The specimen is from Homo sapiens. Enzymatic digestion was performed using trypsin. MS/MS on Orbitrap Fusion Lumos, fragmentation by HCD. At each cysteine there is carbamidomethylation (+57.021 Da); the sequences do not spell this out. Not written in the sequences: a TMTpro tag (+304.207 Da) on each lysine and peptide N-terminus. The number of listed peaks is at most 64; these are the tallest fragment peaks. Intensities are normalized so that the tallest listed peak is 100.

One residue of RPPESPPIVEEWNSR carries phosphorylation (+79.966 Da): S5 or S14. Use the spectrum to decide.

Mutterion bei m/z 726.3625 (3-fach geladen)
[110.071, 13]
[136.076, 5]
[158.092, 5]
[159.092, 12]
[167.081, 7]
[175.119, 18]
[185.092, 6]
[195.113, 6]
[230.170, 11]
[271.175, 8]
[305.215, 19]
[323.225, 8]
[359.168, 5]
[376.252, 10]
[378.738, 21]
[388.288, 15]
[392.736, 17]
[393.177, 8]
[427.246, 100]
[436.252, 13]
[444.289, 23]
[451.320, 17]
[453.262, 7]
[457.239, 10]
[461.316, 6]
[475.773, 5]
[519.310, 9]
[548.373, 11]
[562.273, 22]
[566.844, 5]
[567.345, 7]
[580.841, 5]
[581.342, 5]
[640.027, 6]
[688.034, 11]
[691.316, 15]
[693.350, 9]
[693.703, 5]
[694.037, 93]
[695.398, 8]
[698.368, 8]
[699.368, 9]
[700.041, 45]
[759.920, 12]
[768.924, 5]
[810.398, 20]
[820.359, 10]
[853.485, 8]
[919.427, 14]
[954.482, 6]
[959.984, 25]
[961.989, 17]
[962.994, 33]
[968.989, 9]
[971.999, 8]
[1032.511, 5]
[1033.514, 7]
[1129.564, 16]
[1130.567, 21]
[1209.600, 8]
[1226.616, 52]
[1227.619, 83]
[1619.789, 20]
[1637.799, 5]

y_4 at 562.273, y_9 at 1129.564 and y_10 at 1226.616: consistent with S5, not with S14. The modification resides on S5; written in full, RPPES[Phospho]PPIVEEWNSR.

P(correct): 99%
Marked peaks: [(158.092, "y_1-NH3"), (159.092, "W immonium"), (175.119, "y_1"), (271.175, "b_2-NH3^2"), (305.215, "cleaved tag"), (359.168, "y_3-NH3"), (392.736, "b_4^2"), (427.246, "b_5-H3PO4^2"), (461.316, "b_1"), (475.773, "b_6-H3PO4^2"), (562.273, "y_4"), (580.841, "b_8-H3PO4^2"), (581.342, "b_8-H3PO4^2 iso1"), (691.316, "y_5"), (693.703, "parent-H3PO4^3"), (820.359, "y_6"), (853.485, "b_5-H3PO4"), (919.427, "y_7"), (1032.511, "y_8"), (1033.514, "y_8 iso1"), (1129.564, "y_9"), (1130.567, "y_9 iso1"), (1209.600, "y_10-NH3"), (1226.616, "y_10")]